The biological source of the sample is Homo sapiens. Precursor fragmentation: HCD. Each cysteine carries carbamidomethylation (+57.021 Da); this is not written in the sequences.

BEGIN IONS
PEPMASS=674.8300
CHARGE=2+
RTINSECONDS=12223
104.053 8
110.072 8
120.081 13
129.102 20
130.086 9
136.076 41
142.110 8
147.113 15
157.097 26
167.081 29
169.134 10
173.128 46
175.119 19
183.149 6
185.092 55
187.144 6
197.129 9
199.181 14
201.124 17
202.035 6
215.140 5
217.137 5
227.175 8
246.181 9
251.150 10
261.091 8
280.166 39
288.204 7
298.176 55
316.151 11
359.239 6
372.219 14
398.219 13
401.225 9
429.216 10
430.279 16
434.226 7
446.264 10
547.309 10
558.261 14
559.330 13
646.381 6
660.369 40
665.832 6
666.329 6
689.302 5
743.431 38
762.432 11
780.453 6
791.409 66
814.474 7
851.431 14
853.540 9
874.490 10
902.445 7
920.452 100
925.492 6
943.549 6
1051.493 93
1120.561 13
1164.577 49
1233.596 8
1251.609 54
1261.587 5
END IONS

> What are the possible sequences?
PSLMEMTEAALR
Reliability: probable, 90%

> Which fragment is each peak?
104.053	imm. M
157.097	a2+
167.081	b2-H2O+
173.128	int(SL-CO)
175.119	y1+
185.092	b2+
201.124	int(SL)
261.091	int(ME)
280.166	b3-H2O+
288.204	y2+
298.176	b3+
359.239	y3+
401.225	a4+
429.216	b4+
430.279	y4+
558.261	b5+
660.369	y6+
665.832	p-H2O++
666.329	p-H2O++ isotope
689.302	b6+
791.409	y7+
902.445	y8-H2O+
920.452	y8+
1051.493	y9+
1164.577	y10+
1233.596	y11-H2O+
1251.609	y11+

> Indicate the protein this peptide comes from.
Alkaline phosphatase, placental type (ALPP, P05187), residues 308 to 319 (other genes whose proteins hold it: 1).

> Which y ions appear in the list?
y1, y2, y3, y4, y6, y7, y8, y9, y10 and y11.